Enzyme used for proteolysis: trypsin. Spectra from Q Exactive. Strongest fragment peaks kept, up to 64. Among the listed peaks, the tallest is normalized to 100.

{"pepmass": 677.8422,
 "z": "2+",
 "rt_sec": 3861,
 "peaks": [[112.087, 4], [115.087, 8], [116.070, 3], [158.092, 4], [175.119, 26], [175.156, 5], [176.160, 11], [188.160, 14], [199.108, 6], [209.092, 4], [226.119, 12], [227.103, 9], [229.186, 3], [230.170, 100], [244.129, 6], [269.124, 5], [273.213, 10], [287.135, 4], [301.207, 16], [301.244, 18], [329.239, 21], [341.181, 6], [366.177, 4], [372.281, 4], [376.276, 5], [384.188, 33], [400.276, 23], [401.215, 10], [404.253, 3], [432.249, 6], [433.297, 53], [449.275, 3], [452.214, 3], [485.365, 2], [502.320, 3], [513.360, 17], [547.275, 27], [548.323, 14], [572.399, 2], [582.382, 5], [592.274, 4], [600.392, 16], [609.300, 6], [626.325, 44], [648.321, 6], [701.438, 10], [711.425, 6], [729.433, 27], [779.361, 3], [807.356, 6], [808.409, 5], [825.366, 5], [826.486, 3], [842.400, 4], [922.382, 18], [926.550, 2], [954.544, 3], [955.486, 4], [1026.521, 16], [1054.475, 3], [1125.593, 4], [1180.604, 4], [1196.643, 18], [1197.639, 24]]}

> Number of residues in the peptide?
Its length is 8 residues.

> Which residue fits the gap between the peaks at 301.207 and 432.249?
The residue mass of methionine (M) is 131.040, which matches the gap of 131.042.

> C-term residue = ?
The residue is lysine (K).

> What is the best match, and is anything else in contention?
[+229.1629]-AMDEMN[+0.9840]GK[+229.1629] (confidence 99%)

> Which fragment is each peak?
376.276 -> y1, 433.297 -> y2, 548.323 -> y3, 808.409 -> y5, 1054.475 -> y7, 301.207 -> b1, 432.249 -> b2, 547.275 -> b3, 807.356 -> b5, 922.382 -> b6, 273.213 -> a1, 404.253 -> a2, 779.361 -> a5, 230.170 -> tag ion

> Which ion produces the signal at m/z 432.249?
m/z 432.249 represents b2, namely the first 2 residues (AM), charge 1+.